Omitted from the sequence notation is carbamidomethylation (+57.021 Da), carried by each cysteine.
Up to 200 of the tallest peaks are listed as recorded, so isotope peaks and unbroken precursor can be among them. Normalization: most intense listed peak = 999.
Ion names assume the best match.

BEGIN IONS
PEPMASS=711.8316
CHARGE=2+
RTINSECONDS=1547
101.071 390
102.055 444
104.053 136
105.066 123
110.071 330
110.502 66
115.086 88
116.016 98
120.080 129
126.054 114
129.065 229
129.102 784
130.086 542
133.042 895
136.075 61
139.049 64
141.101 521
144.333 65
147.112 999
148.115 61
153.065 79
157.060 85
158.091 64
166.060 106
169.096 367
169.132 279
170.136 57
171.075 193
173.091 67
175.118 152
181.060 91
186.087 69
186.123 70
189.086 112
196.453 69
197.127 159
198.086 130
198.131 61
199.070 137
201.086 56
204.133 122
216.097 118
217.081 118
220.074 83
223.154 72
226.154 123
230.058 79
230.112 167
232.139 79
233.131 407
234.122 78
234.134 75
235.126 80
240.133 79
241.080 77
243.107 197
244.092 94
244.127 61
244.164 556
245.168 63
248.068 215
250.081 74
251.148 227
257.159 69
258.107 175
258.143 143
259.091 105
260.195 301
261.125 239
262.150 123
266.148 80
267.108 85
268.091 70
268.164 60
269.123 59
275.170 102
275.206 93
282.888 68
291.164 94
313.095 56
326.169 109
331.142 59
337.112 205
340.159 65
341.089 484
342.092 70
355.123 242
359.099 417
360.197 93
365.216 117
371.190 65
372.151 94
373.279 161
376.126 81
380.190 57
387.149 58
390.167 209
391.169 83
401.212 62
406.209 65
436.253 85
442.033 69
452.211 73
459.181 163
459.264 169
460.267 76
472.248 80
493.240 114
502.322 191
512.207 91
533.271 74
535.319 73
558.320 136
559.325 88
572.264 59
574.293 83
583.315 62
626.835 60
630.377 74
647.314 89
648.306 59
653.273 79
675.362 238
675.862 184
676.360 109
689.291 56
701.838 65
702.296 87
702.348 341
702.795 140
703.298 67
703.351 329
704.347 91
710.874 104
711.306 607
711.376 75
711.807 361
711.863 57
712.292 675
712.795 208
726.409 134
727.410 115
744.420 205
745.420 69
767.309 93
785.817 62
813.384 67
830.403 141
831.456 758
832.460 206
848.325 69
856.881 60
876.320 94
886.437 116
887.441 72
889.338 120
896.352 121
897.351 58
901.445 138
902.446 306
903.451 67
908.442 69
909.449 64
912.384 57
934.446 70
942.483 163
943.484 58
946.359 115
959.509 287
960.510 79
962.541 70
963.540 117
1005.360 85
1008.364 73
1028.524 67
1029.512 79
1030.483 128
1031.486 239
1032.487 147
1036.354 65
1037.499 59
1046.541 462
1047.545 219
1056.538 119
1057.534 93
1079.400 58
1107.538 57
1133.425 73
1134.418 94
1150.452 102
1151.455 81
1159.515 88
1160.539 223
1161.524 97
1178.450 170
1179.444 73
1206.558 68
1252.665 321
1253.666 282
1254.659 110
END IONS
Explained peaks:
- 147.112: y1 +K
- 260.195: y2 +I
- 373.279: y3 +L
- 502.322: y4 +E
- 630.377: y5 +Q
- 744.420: y6 +N
- 831.456: y7 +S
- 959.509: y8 +Q
- 1046.541: y9 +S
- 217.081: b2 +ES
- 129.102: y1-18
- 130.086: y1-17
- 726.409: y6-18
- 942.483: y8-17
- 1028.524: y9-18
- 1029.512: y9-17
- 199.070: b2-18
- 359.099: b3-18
- 102.055: a1
- 189.086: a2
- 371.190: int(QEL)
- 372.151: int(NQE)
- 376.126: int(CSQ)
- 459.181: int(SNQE)
- 101.071: Q immonium
- 133.042: C(cam) immonium
- 148.115: y1 M+1
- 727.410: y6-18 M+1
- 745.420: y6 M+1
- 832.460: y7 M+1
- 943.484: y8-17 M+1
- 960.510: y8 M+1
- 1047.545: y9 M+1
Peptide call: ESCSQSNQELIK
Match confidence: very strong
Next best: none close
Modifications: only the fixed ones | Elemental formula: C56H95N17O24S | Theoretical neutral mass: 1421.6457 Da | Bonds covered: 10 of 11 | Residues whose order the peaks leave open: E1-S2
Looks chimeric with: APPVAVCPAPADKK, 2+, precursor 710.88. Ions: b2 169.096, b3 266.148, y2 275.206, b4 365.216, b5 436.253, b6 535.319, y5 558.320, y8 886.437, y10 1056.538, y12 1252.665

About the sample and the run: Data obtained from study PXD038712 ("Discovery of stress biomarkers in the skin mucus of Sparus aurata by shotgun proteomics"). The sample material stems from Sparus aurata. Skin mucus diluted, solubilised with DTT/EDTA buffer, cleaned up with a 2D clean-up kit, SP3 preparation, trypsin/LysC digestion; nanoLC C18 (50 cm) on Q Exactive, positive DDA top-10 HCD. The protease here was trypsin. MS used: Q Exactive.